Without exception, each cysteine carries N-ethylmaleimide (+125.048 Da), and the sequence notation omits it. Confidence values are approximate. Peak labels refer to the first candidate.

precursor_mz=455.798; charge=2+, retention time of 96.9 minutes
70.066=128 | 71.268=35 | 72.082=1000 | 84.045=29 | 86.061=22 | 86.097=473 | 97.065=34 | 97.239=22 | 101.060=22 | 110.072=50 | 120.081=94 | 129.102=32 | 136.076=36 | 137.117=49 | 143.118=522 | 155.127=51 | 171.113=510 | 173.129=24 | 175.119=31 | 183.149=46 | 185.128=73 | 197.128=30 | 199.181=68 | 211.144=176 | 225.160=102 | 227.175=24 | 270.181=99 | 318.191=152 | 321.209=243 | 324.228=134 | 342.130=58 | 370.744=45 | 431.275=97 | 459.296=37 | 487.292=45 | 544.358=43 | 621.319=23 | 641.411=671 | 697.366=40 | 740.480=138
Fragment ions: 70.066 [imm P], 72.082 [imm V], 86.097 [imm L/I], 136.076 [imm Y], 137.117 [y1-H2O], 143.118 [a2], 155.127 [y1], 171.113 [b2], 183.149 [PL-CO internal], 197.128 [VP internal], 199.181 [LI-CO internal], 211.144 [PL internal], 227.175 [LI internal], 270.181 [b3], 318.191 [y2], 321.209 [y5^2], 324.228 [PLI internal], 370.744 [y6^2], 431.275 [y3], 487.292 [PLIY internal], 544.358 [y4], 641.411 [y5], 740.480 [y6]
Sequence: GLVPLIYK[+8.0142]
Certainty: very strong
Lower-ranked matches: none close
PTMs: a heavy SILAC label on K8
Molecular formula: C39[13C]6H75N7[15N]2O10
Calculated mass: 909.5779 Da
Protein: Pyruvate kinase (Pyk, O62619)
Residues: 470-477
Species: Drosophila melanogaster
Observed mass: 909.581 Da
Order not fixed by the main ion series: G1-L2

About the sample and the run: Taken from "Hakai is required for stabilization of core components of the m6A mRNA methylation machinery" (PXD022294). Taxon: Drosophila melanogaster. Recorded for this sample: strain: S2R+; material: cells; silac mix: Hakai knockdown (heavy) vs lacZ control knockdown (light), forward. The peptides result from digestion with trypsin. Peptides were fragmented with HCD and the spectra were recorded on Q Exactive Plus.